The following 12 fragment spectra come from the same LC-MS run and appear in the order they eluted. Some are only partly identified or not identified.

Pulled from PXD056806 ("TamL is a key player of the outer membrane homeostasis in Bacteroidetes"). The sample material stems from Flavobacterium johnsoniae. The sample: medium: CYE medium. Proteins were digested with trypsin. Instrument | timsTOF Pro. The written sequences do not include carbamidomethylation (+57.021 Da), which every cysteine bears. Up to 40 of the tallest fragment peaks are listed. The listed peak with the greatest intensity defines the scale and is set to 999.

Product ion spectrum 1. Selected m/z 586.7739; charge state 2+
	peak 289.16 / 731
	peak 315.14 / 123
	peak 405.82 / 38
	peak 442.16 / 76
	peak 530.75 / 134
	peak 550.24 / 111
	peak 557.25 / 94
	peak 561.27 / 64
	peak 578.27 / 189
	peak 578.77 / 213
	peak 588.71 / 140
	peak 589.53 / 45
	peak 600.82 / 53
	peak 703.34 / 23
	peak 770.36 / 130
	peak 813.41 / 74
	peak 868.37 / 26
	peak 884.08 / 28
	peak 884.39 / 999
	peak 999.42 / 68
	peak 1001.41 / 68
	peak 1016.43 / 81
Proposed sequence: M(ox)YNTEKTNR
Chance of being right: 60%
Fragment ions:
  289.16 y2
  578.27 p-NH3++
  578.77 p-NH3++ 13C
  884.39 b7

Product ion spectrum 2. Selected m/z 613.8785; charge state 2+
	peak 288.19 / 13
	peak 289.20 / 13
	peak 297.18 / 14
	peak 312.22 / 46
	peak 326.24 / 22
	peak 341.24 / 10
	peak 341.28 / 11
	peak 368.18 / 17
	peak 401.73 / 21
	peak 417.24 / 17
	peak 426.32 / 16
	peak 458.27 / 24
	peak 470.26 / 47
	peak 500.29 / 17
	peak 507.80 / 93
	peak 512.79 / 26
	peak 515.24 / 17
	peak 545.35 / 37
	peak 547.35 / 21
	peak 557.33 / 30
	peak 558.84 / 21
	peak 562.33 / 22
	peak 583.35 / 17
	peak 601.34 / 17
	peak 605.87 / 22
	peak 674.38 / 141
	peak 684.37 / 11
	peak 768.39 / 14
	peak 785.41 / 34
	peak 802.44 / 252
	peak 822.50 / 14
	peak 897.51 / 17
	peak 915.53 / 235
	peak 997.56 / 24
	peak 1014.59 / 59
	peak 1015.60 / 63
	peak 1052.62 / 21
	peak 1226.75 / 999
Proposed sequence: LVVLQEKEIR
Chance of being right: 99%
Mods: none
Protein: TonB-linked outer membrane protein, SusC/RagA family (SAMN05444388_12128, A0A1M5VZ16)
Order not shown by the fragments: E8-I9
Fragment ions:
  312.22 b3
  401.73 y6++
  417.24 y3
  458.27 y7++
  470.26 internal-VLQE
  507.80 y8++
  545.35 y4
  557.33 y9++
  674.38 y5
  785.41 y6-NH3
  802.44 y6
  897.51 y7-H2O
  915.53 y7
  997.56 y8-NH3
  1014.59 y8
  1015.60 y8 13C
  1052.62 b9
  1226.75 p

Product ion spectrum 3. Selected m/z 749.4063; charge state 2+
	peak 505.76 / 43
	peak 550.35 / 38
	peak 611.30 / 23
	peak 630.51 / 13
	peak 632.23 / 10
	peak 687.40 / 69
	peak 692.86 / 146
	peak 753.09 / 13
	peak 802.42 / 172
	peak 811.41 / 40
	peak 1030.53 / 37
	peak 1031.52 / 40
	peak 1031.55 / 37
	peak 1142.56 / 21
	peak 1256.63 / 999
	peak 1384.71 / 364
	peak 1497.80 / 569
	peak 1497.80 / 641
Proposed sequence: IKPEEVDHYIVR
Chance of being right: 90%
Mods: none
Protein: Glucose-6-phosphate 1-dehydrogenase (zwf, A5FAH4)
Order not shown by the fragments: P3-E4, E5-V6, H8-R12
Fragment ions:
  687.40 y5
  692.86 y11++
  802.42 y6
  811.41 b7
  1030.53 y8
  1142.56 y9-NH3
  1256.63 y10
  1384.71 y11
  1497.80 p

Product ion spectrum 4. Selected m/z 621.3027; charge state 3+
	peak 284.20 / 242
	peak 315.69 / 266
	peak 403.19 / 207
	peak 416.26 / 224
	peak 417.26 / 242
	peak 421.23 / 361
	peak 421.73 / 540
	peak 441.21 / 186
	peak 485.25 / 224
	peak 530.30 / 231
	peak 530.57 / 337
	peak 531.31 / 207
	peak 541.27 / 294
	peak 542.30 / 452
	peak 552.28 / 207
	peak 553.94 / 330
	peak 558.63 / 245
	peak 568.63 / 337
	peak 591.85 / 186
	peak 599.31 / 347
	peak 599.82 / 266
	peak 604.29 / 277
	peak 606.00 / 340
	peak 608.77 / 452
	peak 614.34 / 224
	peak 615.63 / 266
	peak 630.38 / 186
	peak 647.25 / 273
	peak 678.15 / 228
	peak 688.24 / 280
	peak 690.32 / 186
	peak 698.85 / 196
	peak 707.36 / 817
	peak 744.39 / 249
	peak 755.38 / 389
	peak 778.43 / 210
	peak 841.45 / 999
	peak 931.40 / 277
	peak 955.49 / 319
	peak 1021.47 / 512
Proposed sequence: GDYLDTNKNPDVNLGAR
Chance of being right: 99%
Mods: none
Protein: RagB/SusD family nutrient uptake outer membrane protein (BKM63_00025, A0A1J7BYA9)
Order not shown by the fragments: G1-L4, D5-T6, D11-V12, L14-R17
Fragment ions:
  416.26 y4
  421.23 y8++
  530.30 y5
  542.30 y10++
  599.31 y11++
  608.77 b11-NH3++
  615.63 p-NH3+++
  698.85 y13-NH3++
  707.36 y13++
  744.39 y7
  755.38 y14-NH3++
  841.45 y8
  955.49 y9
  1021.47 b9

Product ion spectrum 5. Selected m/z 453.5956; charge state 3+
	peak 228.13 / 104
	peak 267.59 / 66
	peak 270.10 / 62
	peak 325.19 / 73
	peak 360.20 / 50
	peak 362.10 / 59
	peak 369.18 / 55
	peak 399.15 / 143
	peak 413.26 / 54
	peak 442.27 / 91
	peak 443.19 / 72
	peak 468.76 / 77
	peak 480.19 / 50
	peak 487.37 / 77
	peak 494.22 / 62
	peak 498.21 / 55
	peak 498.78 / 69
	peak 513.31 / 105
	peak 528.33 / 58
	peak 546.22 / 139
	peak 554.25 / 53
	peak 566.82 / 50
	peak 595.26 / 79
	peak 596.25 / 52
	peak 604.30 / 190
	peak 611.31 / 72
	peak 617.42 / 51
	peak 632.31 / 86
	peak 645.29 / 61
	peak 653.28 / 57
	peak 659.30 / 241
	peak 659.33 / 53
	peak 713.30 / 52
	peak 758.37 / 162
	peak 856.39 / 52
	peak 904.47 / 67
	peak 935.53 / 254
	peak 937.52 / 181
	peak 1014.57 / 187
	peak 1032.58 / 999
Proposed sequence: INVPGDEFLVKK
Chance of being right: 90%
Mods: none
Order not shown by the fragments: I1-N2, G5-F8, L9-K12
Fragment ions:
  228.13 b2
  369.18 internal-VPGD
  399.15 internal-PGDE
  487.37 y4
  546.22 internal-PGDEF
  659.30 internal-PGDEFL
  935.53 y8
  1014.57 y9-H2O
  1032.58 y9

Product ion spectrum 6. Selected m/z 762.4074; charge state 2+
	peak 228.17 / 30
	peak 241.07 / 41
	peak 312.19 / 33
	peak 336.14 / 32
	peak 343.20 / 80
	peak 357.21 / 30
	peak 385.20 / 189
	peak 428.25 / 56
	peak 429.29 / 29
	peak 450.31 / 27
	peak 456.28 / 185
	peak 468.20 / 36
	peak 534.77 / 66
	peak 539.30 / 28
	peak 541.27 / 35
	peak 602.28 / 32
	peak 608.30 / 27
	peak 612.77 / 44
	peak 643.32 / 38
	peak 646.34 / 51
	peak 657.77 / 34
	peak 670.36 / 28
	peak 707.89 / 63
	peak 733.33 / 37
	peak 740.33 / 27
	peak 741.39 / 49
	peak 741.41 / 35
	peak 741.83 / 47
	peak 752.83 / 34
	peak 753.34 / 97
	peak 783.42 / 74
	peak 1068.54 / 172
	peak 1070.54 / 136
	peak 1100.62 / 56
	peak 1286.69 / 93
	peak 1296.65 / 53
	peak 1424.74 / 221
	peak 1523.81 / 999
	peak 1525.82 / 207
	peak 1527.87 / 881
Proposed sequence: VKDLPTENVFSFK
Chance of being right: 90%
Mods: none
Protein: Phosphate ABC transporter substrate-binding protein, PhoT family (SAMN05444388_1118, A0A1M7ESP7)
Order not shown by the fragments: P5-E7, N8-K13
Fragment ions:
  228.17 b2
  343.20 b3
  357.21 internal-KDL
  456.28 b4
  534.77 y9++
  741.39 y6
  783.42 b7
  1068.54 y9
  1296.65 y11
  1424.74 y12
  1523.81 p

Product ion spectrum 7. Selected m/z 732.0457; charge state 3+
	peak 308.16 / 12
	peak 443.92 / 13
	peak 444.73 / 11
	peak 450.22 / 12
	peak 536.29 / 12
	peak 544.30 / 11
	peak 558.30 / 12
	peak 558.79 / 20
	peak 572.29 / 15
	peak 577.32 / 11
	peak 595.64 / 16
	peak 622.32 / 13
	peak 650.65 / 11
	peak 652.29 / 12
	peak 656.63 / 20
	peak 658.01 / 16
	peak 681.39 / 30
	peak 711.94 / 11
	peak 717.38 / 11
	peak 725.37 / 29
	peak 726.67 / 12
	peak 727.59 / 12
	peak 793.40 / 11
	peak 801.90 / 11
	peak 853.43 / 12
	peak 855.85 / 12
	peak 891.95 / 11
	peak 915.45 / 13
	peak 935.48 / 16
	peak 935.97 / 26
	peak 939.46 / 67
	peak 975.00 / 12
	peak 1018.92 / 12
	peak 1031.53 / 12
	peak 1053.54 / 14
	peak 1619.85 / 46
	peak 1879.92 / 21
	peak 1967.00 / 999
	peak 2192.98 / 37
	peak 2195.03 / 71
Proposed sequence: NIPSYPDKNLISQMIFEGK
Chance of being right: 90%
Mods: none
Order not shown by the fragments: N1-I2, P6-K8, N9-I11, S12-K19
Fragment ions:
  308.16 b3-NH3
  801.90 y14-NH3++
  891.95 y15++
  915.45 b8
  935.48 y16++
  939.46 y8
  975.00 y17-H2O++
  1031.53 y18-H2O++
  1619.85 y14
  1967.00 y17

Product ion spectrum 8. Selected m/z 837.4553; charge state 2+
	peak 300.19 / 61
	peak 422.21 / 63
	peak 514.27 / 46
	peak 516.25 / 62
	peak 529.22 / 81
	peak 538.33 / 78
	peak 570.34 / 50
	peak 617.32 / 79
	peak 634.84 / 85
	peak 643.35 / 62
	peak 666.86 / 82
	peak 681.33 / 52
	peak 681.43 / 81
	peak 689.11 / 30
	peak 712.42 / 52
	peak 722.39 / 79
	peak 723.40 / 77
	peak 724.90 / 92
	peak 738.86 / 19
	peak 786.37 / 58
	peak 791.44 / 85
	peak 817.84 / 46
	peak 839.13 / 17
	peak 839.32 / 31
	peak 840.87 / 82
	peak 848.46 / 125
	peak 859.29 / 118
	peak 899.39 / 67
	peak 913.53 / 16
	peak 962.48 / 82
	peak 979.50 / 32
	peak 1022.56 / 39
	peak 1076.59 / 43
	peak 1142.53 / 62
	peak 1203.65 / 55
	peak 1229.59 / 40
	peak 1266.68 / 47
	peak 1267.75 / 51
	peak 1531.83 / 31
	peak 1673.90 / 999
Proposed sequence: DLIEKLDVELVEMK
Chance of being right: 90%
Mods: none
Protein: Cysteine-rich domain-containing protein (SAMN05444388_10252, A0A1M5IDL9)
Order not shown by the fragments: D1-L2, K5-L6, D7-K14
Fragment ions:
  666.86 y11++
  712.42 b6
  723.40 y12++
  962.48 y8
  1203.65 y10
  1673.90 p

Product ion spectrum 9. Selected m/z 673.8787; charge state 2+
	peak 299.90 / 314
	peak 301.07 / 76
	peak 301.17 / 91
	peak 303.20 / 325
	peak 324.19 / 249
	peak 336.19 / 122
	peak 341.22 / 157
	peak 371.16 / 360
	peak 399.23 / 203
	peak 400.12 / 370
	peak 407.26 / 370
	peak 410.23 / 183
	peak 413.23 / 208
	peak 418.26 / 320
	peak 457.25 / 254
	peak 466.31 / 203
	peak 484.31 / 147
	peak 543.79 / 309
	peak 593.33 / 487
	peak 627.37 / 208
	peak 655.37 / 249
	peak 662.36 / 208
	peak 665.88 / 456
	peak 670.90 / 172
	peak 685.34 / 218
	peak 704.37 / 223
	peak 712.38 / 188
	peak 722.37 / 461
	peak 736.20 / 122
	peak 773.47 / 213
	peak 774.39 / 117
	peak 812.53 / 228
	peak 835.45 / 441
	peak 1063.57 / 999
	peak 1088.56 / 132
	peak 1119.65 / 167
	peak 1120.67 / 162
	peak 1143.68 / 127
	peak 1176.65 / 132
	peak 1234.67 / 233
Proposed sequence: IGIEVIEADFIK
Chance of being right: 99%
Mods: none
Protein: Uroporphyrinogen-III synthase (SAMN05444388_108122, A0A1M5REV5)
Order not shown by the fragments: I1-G2, E4-V5, A8-D9, F10-K12
Fragment ions:
  407.26 y3
  593.33 y5
  704.37 y6-H2O
  722.37 y6
  835.45 y7
  1063.57 y9
  1176.65 y10

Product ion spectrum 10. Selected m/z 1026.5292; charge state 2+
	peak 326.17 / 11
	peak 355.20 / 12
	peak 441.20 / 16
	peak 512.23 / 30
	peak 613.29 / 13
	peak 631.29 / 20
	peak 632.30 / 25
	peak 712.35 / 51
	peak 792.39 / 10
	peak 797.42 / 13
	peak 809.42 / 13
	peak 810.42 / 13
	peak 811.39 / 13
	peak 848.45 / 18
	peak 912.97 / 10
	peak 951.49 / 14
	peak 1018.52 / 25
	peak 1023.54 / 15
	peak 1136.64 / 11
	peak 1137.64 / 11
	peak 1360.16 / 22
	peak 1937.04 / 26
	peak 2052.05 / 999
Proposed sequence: DLETATVDAITLFGDKNTK
Chance of being right: 90%
Mods: none
Protein: Type I restriction enzyme endonuclease subunit (Fjoh_4396, A5FBL4)
Order not shown by the fragments: L2-T4, A5-T6, V7-A9, T11-L12, F13-K19
Fragment ions:
  441.20 b4-H2O
  512.23 b5-H2O
  613.29 b6-H2O
  631.29 b6
  712.35 b7-H2O
  792.39 y7-NH3
  797.42 y15++
  809.42 y7
  810.42 y7 13C
  1023.54 y9
  1136.64 y10
  1137.64 y10 13C
  1937.04 y18
  2052.05 p

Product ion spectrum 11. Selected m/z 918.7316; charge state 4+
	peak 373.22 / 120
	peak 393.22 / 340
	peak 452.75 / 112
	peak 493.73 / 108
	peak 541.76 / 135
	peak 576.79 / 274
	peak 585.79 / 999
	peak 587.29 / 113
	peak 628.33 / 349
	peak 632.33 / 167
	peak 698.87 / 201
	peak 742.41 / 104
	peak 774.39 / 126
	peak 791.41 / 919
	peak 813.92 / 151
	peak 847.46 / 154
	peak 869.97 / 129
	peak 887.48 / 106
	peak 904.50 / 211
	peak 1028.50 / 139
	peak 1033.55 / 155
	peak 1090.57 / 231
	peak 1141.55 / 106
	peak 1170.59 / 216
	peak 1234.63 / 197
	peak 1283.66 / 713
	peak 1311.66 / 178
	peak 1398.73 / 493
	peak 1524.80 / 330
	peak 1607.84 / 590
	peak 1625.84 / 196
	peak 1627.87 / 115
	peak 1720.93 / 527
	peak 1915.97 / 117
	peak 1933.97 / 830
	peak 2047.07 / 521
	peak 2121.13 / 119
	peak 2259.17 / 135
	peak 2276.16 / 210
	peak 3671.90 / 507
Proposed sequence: AIEDRAPSSTAALLQTIPGFVVEASGGEIGNNLFAR
Chance of being right: 90%
Mods: none
Order not shown by the fragments: A1-T10, P18-A24, S25-G26, G30-L33, F34-R36
Fragment ions:
  393.22 y3
  452.75 y8++
  541.76 b11-NH3++
  576.79 b12-H2O++
  585.79 b12++
  698.87 b14++
  774.39 y7-NH3
  791.41 y7
  869.97 b17++
  887.48 y8-NH3
  904.50 y8
  1028.50 b10
  1033.55 y9
  1090.57 y10
  1170.59 b12
  1234.63 y12
  1283.66 b13
  1311.66 b27-NH3++
  1524.80 b15
  1607.84 b16-H2O
  1625.84 b16
  1720.93 b17-H2O
  1915.97 y19-H2O
  1933.97 y19
  2047.07 y20
  2121.13 b21-H2O
  2259.17 y22-NH3
  2276.16 y22
  3671.90 p

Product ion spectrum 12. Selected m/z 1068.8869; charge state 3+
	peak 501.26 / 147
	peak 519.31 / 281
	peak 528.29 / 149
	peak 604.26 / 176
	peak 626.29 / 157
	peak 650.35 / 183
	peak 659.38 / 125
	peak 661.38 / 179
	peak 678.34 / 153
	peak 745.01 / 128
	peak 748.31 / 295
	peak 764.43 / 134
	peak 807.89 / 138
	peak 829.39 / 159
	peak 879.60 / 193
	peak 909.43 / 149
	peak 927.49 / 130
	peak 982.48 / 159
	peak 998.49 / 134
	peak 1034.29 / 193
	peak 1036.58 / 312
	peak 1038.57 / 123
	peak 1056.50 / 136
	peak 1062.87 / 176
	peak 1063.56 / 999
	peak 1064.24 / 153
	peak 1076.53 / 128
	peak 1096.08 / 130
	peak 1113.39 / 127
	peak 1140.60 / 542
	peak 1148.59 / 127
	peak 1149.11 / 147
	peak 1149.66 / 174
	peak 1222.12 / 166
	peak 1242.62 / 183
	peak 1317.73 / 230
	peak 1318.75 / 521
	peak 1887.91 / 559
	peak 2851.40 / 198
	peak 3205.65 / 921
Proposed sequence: IAAVPFHFWAPDVYEGSPALTTALMSTLAK
Chance of being right: 60%
Fragment ions:
  519.31 y5
  650.35 y6
  659.38 y13++
  1036.58 y10
  1062.87 p-H2O+++
  1140.60 b10
  1149.66 y11
  1317.73 y13
  1887.91 b17